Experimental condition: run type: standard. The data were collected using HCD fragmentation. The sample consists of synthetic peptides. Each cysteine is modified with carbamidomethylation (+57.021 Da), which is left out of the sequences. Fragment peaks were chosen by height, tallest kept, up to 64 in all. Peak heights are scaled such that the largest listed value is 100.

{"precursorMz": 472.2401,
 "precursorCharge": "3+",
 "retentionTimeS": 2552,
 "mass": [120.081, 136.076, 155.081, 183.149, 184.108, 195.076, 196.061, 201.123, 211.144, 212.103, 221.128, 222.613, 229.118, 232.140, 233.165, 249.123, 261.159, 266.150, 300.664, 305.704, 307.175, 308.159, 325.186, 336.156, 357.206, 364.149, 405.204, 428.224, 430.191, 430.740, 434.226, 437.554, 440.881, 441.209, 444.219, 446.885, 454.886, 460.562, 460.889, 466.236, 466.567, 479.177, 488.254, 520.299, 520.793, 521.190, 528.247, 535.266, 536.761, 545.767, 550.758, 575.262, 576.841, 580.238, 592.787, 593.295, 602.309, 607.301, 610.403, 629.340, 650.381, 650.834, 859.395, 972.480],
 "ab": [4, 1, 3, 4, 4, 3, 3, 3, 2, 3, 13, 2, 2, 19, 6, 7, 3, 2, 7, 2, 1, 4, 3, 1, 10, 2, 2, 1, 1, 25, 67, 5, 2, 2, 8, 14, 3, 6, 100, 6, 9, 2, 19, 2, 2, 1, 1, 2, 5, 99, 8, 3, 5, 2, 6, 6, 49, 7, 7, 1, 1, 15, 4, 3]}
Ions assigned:
120.081	Imm-F
183.149	internal PL-28
184.108	a2
195.076	b2-17
201.123	internal LD-28
211.144	internal PL
212.103	b2
222.613	y4(2+)
229.118	internal LD
232.140	y2
233.165	internal FL-28
261.159	internal FL
300.664	y5(2+)
307.175	b3-18
308.159	b3-17
325.186	b3
357.206	y6(2+)
430.740	y7(2+)
434.226	y11(3+)
444.219	y4
466.236	parent-18(3+)
466.567	parent-17(3+)
488.254	y8(2+)
536.761	y9-18(2+)
545.767	y9(2+)
602.309	y10(2+)
650.834	y11(2+)
Plausible peptides:
1. NPLDDFLRPDGR (99%)
Chemical formula: C61H95N19O20; Error: -1.1 ppm; Measured neutral mass: 1413.698 Da